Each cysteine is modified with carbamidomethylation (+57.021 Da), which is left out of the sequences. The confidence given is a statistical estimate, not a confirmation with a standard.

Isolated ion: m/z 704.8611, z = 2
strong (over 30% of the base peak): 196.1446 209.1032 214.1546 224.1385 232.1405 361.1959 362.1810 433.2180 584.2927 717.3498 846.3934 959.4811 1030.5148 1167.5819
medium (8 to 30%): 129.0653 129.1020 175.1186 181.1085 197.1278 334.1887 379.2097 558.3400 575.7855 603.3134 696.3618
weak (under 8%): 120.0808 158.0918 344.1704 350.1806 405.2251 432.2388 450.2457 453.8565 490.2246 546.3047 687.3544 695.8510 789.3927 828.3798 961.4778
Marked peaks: y1 +R at 175.1186; y2 +G at 232.1405; y4 +EE at 490.2246; y5 +I at 603.3134; y6 +N at 717.3498; y7 +E at 846.3934; y8 +L at 959.4811; y9 +A at 1030.5148; y10 +H at 1167.5819; y10++ at 584.2927; b3 +QIH at 379.2097; b4 +A at 450.2457; y1-NH3 at 158.0918; y7-H2O at 828.3798; y10-NH3++ at 575.7855; b2-H2O at 224.1385; b3-H2O at 361.1959; b3-NH3 at 362.1810; b4-H2O at 432.2388; b4-NH3 at 433.2180; b5-NH3 at 546.3047; b7-NH3 at 789.3927; a2 at 214.1546; parent-H2O++ at 695.8510; int(HA-CO) at 181.1085; int(HA) at 209.1032
Candidates, best first:
* QIHALENIEEGR [almost certain]
Modifications: none | Elemental formula: C59H97N19O21 | Monoisotopic mass: 1407.7106 Da | Explained intensity: 80% | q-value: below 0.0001 | Order not fixed by the main ion series: Q1-I2

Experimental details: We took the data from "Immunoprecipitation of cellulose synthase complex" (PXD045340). Taxonomy: Arabidopsis thaliana. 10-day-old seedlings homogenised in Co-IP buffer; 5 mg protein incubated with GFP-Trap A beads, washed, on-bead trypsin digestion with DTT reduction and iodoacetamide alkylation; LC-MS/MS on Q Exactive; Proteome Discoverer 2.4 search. Sample details: material: seedlings; genotype: expressing LTi6b-GFP; treatment: control bait LTi6b-GFP; time: 10 days old; extract: GFP-Trap immunoprecipitation, on-bead trypsin digest. Proteins were cut into peptides with trypsin. Acquired on Q Exactive with HCD.